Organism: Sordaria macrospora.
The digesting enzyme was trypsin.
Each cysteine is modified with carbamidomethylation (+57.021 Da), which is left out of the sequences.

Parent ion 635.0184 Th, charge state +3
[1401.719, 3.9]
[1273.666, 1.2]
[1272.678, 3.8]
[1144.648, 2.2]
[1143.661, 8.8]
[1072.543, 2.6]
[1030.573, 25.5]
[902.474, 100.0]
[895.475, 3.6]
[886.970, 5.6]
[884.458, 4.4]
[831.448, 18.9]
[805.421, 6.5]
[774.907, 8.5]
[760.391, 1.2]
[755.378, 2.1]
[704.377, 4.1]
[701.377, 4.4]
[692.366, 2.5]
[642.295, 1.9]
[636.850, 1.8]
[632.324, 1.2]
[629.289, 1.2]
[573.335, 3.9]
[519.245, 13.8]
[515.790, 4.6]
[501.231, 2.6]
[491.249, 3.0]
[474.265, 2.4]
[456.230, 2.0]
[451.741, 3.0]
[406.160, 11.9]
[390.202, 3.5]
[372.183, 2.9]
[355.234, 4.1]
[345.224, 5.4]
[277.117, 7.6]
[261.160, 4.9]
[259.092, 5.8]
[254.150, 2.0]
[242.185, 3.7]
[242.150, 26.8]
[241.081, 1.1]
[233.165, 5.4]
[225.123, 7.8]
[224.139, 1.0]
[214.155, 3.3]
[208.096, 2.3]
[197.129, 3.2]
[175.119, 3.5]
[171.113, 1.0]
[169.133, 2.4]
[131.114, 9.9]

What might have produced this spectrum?
IQLFEEIKPTMVEGLR (confidence 0.99)

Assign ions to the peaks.
internal-GL (171.113), y1 (175.119), a2 (214.155), b2-H2O (224.139), b2-NH3 (225.123), internal-LF-CO (233.165), internal-EE-H2O (241.081), b2 (242.150), internal-IK (242.185), internal-EE (259.092), internal-LF (261.160), internal-FE (277.117), y3 (345.224), b3 (355.234), internal-LFE (390.202), internal-FEE (406.160), y8^2 (451.741), y4 (474.265), y9^2 (515.790), internal-LFEE (519.245), y5 (573.335), y11^2 (636.850), y12-H2O^2 (692.366), y12^2 (701.377), y6 (704.377), b6 (760.391), y13^2 (774.907), y7 (805.421), y14^2 (831.448), y8-H2O (884.458), y15-NH3^2 (886.970), y15^2 (895.475), y8 (902.474), y9 (1030.573), y10 (1143.661), y11 (1272.678), y12 (1401.719)

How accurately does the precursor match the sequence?
The expected m/z is 635.0168, making the error +2.6 ppm.

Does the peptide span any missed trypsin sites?
No, none.

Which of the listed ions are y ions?
y1, y3, y4, y5, y6, y7, y8, y9, y10, y11, y12, y13, y14 and y15.